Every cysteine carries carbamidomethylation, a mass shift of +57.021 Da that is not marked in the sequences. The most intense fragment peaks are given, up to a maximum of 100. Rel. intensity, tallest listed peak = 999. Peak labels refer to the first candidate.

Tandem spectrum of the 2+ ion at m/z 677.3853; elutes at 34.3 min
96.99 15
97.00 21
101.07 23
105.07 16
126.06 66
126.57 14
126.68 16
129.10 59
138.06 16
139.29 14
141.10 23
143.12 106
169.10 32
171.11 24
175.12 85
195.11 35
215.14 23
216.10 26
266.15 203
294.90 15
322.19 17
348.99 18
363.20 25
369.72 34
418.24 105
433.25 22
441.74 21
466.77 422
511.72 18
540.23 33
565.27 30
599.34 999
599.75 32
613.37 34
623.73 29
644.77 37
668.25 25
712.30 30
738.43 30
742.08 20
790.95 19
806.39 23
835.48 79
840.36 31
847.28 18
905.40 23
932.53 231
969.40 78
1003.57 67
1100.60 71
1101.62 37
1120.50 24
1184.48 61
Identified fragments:
599.34 → y_12++
466.77 → y_9++
932.53 → y_9+
266.15 → internal PPA
143.12 → internal AV-CO
418.24 → y_8++
175.12 → y_1+
835.48 → y_8+
1003.57 → y_10+
129.10 → a_2+
195.11 → internal PP
369.72 → y_7++
169.10 → internal PA
738.43 → y_7+
363.20 → internal PPAP
171.11 → internal AV
101.07 → imm. Q
141.10 → internal PA-CO
Sequence: GVPPAPPPPAAVQR
Certainty: 99%
Mods: none
Precursor error: -0.3 ppm
Explained intensity: 72%
Backbone bonds with an ion: 6 of 13
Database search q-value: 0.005
Stretches of unproven order: G1-V2, P8-Q13

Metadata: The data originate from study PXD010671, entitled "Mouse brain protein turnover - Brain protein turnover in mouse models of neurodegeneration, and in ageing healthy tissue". The sample derives from Mus musculus. Conditions of this sample: medium: heavy lysine (13C6-lysine) diet. Digest: trypsin. These are HCD spectra acquired on Q Exactive.